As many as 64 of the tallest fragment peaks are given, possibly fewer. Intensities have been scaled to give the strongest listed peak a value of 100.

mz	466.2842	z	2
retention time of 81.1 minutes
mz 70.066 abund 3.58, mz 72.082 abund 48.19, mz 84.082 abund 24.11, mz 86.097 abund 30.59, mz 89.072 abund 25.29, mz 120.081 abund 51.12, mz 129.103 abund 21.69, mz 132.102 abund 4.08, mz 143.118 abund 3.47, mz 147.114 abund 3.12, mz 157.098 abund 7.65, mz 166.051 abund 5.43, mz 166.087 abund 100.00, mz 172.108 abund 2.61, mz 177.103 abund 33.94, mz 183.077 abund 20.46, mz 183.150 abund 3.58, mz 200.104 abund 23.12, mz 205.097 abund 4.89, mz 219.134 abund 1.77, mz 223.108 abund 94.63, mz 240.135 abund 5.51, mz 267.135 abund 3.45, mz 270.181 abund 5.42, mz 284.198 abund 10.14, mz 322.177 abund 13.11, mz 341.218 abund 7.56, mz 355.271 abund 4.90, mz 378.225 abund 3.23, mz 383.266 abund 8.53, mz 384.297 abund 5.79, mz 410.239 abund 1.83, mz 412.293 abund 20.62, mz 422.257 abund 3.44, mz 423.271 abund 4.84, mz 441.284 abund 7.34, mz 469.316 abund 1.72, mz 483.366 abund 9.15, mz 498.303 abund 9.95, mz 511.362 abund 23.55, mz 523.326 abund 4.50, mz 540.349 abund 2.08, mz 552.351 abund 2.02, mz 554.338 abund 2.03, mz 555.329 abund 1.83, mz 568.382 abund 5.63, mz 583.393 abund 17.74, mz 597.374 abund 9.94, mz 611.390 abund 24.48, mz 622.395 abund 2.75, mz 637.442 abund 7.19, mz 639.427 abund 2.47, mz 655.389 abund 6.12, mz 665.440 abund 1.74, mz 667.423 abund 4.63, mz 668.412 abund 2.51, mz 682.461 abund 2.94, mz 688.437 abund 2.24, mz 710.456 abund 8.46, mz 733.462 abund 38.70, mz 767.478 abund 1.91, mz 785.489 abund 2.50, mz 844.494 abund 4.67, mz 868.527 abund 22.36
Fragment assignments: y1 +F (166.087); b3 +VLA (284.198); b4 +V (383.266); b6 +GN (554.338); b7 +L (667.423); a4 (355.271); internal LAVG (341.218); immonium V (72.082); immonium L/I (86.097); immonium F (120.081)
What it could be: {"VLAVGNLVF": "likely, 75%", "another sequence or form": "long shot, 25%"}
Probable co-eluting peptide: AQKIGIVGF (2+), giving b2 (200.104); y2 (223.108); y3 (322.177); b4 (441.284); b5 (498.303); b6 (611.390); b7 (710.456); y7 (733.462); b8 (767.478)

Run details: This sample is of Homo sapiens origin. Sample conditions: material: ovarian tumor tissue; clinical group: high-grade serous ovarian carcinoma; extract: MHC class I immunoprecipitated peptides (W6/32). The spectra come from peptides that were not subjected to protease digestion. The data come from Q Exactive HF.